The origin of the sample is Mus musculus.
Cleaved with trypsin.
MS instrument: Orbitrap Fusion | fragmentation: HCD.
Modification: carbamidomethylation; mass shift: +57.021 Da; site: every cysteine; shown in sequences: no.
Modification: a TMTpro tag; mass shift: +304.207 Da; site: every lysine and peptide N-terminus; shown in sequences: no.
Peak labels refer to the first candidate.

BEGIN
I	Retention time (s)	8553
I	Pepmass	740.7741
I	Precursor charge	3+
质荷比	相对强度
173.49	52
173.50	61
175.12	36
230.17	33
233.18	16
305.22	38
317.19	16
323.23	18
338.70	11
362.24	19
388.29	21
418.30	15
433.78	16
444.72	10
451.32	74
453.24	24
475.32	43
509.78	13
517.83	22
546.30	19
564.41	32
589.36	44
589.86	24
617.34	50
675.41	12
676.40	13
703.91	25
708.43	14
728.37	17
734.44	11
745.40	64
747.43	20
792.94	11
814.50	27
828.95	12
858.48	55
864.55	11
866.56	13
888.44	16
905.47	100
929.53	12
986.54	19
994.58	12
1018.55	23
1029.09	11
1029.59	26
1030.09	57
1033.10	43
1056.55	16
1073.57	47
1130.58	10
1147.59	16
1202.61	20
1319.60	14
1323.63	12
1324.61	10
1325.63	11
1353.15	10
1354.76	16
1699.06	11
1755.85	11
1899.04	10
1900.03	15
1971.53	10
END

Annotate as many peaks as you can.
y1 (451.32), cleaved tag (305.22), y2 (564.41), y4 (814.50), b8++ (703.91), b6++ (589.86), b4++ (517.83), b9++ (747.43), b2++ (433.78), y10 (1354.76), b2 (866.56), y5 (929.53), b10++ (828.95)

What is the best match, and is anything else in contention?
* EKPAGSIDSYLK (0.99)

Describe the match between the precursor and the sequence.
By calculation the m/z is 740.7734, which means an error of +1.0 ppm.

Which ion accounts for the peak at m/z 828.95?
m/z 828.95 = b10++; the first 10 residues (EKPAGSIDSY), charge 2+.

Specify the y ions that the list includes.
y1, y2, y4, y5 and y10.